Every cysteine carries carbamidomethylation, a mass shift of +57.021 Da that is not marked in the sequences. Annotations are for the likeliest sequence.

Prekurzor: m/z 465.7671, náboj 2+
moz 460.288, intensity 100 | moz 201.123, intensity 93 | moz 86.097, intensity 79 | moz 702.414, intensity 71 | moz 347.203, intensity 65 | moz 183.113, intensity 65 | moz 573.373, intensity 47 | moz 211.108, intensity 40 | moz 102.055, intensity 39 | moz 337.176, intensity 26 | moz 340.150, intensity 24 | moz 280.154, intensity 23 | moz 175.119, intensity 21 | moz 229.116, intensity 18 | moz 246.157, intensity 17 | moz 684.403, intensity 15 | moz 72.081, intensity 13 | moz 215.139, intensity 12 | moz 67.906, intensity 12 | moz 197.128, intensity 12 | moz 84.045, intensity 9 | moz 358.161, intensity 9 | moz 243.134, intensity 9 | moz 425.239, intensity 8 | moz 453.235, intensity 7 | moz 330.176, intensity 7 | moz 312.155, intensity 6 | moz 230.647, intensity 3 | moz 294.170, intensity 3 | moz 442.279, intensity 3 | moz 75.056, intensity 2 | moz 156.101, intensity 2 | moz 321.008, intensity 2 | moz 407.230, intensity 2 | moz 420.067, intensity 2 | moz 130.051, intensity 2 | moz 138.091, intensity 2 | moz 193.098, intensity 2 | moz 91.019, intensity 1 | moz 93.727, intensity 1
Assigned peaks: y4 = 460.29 | a2 = 201.12 | imm L/I = 86.10 | y6 = 702.41 | y3 = 347.20 | y5 = 573.37 | b2-18 = 211.11 | a1 = 102.06 | b3-18 = 340.15 | y1 = 175.12 | b2 = 229.12 | y2 = 246.16 | y6-18 = 684.40 | imm V = 72.08 | LT internal = 215.14 | LT-18 internal = 197.13 | imm E-18 = 84.05 | b3 = 358.16 | EI internal = 243.13 | b4-18 = 453.24 | y3-17 = 330.18 | y4^2 = 230.65 | y4-18 = 442.28
Sequences that fit:
  EVEILTAR: very high, 99%
Elemental formula: C40H71N11O14; Calculated mass: 929.5182 Da; Precursor mass error: +1.6 ppm; Bonds covered: 6 of 7

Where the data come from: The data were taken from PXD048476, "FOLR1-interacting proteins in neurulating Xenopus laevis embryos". Sample origin: Xenopus laevis. Stage 16 embryo lysates; FOLR1 immunoprecipitation with cross-linked protein G beads; short SDS-PAGE run; in-gel trypsin digestion; nanoLC C18 separation on Q Exactive Plus; top 15 HCD data-dependent acquisition; X! Tandem search. Proteins were digested with trypsin.